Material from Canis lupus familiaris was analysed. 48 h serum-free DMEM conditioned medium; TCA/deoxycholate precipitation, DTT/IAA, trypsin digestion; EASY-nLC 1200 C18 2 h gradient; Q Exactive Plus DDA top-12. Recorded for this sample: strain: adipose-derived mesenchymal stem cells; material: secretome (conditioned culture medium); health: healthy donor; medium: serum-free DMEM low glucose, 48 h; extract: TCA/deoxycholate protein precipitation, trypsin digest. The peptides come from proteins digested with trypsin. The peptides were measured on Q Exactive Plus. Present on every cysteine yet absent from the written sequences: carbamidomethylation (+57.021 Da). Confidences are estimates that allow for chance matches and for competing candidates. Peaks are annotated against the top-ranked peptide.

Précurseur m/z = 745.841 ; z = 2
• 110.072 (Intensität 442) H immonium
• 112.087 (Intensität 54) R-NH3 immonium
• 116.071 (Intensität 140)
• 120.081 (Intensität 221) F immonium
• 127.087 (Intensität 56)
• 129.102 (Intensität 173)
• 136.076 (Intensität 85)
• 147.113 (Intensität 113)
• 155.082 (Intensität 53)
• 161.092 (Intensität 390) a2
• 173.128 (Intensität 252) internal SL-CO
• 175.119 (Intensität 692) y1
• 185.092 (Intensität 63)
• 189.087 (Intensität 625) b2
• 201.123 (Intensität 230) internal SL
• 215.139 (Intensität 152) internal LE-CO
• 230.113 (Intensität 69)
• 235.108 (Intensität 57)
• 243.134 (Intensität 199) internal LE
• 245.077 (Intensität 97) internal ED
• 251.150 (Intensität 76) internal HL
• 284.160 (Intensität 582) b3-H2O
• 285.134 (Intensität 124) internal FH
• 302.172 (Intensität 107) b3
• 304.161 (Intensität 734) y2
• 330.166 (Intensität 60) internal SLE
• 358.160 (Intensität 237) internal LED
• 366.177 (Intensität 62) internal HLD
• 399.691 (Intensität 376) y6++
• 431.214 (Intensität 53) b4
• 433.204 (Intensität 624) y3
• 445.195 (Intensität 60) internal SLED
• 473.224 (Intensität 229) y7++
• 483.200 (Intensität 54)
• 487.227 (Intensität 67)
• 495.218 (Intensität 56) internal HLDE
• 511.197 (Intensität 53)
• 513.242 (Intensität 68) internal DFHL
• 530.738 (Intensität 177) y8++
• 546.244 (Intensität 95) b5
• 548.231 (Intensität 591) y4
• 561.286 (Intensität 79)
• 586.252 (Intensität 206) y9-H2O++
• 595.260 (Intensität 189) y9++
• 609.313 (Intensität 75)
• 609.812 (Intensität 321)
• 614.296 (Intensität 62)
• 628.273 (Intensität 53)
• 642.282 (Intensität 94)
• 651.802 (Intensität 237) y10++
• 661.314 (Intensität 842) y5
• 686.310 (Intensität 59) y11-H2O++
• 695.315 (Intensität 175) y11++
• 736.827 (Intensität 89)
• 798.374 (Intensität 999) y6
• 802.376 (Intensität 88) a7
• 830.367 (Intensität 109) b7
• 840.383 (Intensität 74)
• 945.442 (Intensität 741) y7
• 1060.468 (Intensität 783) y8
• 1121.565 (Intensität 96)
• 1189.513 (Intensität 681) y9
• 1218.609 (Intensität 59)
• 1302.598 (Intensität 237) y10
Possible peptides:
1. TSLEDFHLDEER (near certain, 99%)
Modified residues: none; Calculated monoisotopic mass: 1489.6685 Da; Intensity explained: 87%; Bond coverage: 11 of 11; Protein match: Serpin family F member 1 (SERPINF1, A0A8C0PWC9); Protein positions: 226-237; Species: Canis lupus; Neutral mass: 1489.667 Da